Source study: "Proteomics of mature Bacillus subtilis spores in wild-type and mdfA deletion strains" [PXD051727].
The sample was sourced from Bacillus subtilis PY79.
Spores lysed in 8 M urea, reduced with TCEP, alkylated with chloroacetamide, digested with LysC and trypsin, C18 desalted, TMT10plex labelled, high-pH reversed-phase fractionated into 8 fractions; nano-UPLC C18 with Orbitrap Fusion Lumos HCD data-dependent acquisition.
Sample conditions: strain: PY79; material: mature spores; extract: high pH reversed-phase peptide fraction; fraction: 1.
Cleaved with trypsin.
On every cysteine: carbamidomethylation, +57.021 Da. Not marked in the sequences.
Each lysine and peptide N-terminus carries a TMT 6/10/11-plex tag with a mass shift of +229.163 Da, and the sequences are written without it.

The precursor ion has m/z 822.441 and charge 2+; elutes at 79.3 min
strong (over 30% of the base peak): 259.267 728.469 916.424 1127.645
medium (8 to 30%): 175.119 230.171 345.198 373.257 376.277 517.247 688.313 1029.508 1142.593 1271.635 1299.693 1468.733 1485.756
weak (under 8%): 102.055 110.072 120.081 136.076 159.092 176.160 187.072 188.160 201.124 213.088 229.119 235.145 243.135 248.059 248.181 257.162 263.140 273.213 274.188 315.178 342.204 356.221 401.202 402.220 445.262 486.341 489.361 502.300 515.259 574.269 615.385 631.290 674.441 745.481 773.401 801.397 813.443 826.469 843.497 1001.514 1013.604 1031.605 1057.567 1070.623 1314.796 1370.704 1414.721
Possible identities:
* N[Deamidated]GDGGGIDLLEVVR | 0.99
Calculated monoisotopic mass: 1642.8729 Da | Bonds covered: 13 of 13 | Observed mass: 1642.867 Da | Order not shown by the fragments: none
Labelled peaks: {"102.055": "Imm-E", "175.119": "y1", "201.124": "int(ID-CO)", "229.119": "int(ID)", "230.171": "whole tag", "243.135": "int(LE)", "257.162": "y2-NH3", "274.188": "y2", "342.204": "int(IDL)", "345.198": "b1", "356.221": "int(LLE)", "373.257": "y3", "402.220": "b2", "502.300": "y4", "517.247": "b3", "574.269": "b4", "615.385": "y5", "631.290": "b5", "688.313": "b6", "728.469": "y6", "773.401": "a7", "801.397": "b7", "813.443": "precursor-H2O 2+", "826.469": "y7-NH3", "843.497": "y7", "916.424": "b8", "1001.514": "a9", "1013.604": "y9", "1029.508": "b9", "1070.623": "y10", "1127.645": "y11", "1142.593": "b10", "1271.635": "b11", "1299.693": "y13", "1370.704": "b12"}